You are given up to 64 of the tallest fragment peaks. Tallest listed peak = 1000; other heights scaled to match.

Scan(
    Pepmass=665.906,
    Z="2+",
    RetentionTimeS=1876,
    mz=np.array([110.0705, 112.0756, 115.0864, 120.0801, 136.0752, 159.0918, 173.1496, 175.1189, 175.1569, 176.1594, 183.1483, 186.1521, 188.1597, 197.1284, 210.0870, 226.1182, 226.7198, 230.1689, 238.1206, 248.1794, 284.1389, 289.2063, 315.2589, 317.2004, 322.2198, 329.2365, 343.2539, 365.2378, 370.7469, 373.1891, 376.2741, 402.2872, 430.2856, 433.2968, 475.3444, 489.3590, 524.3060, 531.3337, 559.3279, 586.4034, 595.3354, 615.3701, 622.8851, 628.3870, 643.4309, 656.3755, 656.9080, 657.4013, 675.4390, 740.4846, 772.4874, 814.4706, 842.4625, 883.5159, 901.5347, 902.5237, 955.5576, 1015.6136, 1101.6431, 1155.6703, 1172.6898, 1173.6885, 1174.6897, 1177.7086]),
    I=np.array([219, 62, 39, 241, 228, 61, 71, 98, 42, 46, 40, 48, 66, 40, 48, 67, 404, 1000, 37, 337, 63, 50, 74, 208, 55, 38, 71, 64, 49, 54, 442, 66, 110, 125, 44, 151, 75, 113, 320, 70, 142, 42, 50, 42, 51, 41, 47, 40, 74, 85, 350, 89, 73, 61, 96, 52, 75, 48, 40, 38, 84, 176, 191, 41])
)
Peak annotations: 376.2741 (y1); 489.3590 (y2); 675.4390 (y3); 772.4874 (y4); 901.5347 (y5); 317.2004 (b1); 430.2856 (b2); 559.3279 (b3); 656.3755 (b4); 842.4625 (b5); 955.5576 (b6); 883.5159 (y5-H2O); 289.2063 (a1); 402.2872 (a2); 531.3337 (a3); 628.3870 (a4); 814.4706 (a5); 656.9080 (precursor-H2O++); 657.4013 (precursor-NH3++); 159.0918 (imm(W)); 230.1689 (whole tag); 902.5237 (y5 isotope)
Top hit: [TMT6plex]-SIEPWLK[TMT6plex]
Reliability: very high, 99%
Chemical formula: C58[13C]8H105N11[15N]2O15; Explained intensity: 48%; Bonds covered: 6 of 6; Residues whose order the peaks leave open: none

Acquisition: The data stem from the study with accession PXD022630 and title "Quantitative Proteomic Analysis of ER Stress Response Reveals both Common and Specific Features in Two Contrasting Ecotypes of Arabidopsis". Biological source: Arabidopsis thaliana. Sample details: material: whole seedlings. Digestion: trypsin. Fragment spectra were generated by HCD and measured on Q Exactive.